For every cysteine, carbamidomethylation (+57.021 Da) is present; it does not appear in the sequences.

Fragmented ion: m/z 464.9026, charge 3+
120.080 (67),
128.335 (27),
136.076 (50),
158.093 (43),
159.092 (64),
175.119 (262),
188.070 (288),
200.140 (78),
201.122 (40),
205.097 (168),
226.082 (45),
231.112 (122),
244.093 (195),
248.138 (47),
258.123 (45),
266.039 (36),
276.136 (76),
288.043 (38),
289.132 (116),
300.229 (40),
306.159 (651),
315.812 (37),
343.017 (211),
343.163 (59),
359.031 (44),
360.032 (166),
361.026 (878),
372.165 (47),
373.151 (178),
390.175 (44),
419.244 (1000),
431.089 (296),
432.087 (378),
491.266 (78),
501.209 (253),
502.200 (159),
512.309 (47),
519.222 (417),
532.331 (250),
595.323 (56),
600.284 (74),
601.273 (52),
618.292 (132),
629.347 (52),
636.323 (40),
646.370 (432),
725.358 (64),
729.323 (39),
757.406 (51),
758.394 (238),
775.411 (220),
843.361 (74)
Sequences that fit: {"QFNEVENIIMR": "99%"}
Modifications: none
Monoisotopic mass: 1391.6867 Da
Precursor mass error: -0.5 ppm
Matched intensity: 62%
Backbone bonds with an ion: 9 of 10
Precursor neutral mass: 1391.686 Da
Residues whose order the peaks leave open: Q1-F2
Explained peaks: {"175.12": "y1+", "306.16": "y2+", "419.24": "y3+", "532.33": "y4+", "646.37": "y5+", "775.41": "y6+", "276.14": "b2+", "390.18": "b3+", "519.22": "b4+", "618.29": "b5+", "158.09": "y1-NH3+", "289.13": "y2-NH3+", "629.35": "y5-NH3+", "757.41": "y6-H2O+", "758.39": "y6-NH3+", "258.12": "b2-H2O+", "372.17": "b3-H2O+", "373.15": "b3-NH3+", "501.21": "b4-H2O+", "502.20": "b4-NH3+", "600.28": "b5-H2O+", "601.27": "b5-NH3+", "729.32": "b6-H2O+", "843.36": "b7-H2O+", "248.14": "a2+", "226.08": "internal NE-H2O", "244.09": "internal NE", "343.16": "internal NEV", "120.08": "imm F"}

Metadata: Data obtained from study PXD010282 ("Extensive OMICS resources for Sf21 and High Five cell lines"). The study's record names Spodoptera frugiperda and Trichoplusia ni. Experimental condition: strain: High Five; material: cells; extract: tryptic peptides, high pH reversed-phase prefractionated; method: MaxQuant Andromeda peak list, HCD FTMS. Digestion enzyme: trypsin. These are deconvoluted peaks, so an ion of higher charge, the precursor included, can appear at its 1+ m/z.